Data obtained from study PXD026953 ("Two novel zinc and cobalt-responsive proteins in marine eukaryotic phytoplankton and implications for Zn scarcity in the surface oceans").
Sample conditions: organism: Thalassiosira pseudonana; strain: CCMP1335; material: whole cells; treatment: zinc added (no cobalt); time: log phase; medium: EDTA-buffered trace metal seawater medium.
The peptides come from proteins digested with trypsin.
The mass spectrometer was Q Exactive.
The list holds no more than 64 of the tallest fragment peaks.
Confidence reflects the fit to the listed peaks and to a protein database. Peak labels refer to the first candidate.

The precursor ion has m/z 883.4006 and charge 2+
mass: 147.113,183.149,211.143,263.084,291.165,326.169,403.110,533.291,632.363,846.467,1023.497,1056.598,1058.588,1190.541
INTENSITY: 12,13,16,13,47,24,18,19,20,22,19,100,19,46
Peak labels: [(147.11, "y1 +K"), (291.17, "y3 +GS"), (533.29, "y5 +EI"), (632.36, "y6 +V"), (846.47, "y8 +DV"), (1056.60, "y10 +PI"), (183.15, "int(PI-CO)"), (211.14, "int(PI)"), (326.17, "int(DPI)"), (403.11, "int(GDDD)")]
Top hit: C[+57.0215]FGDDDPIDVVEIGSK
Est. probability: 90%
Elemental formula: C75H116N18O29S
Share of listed intensity explained: 75%
Precursor neutral mass: 1764.787 Da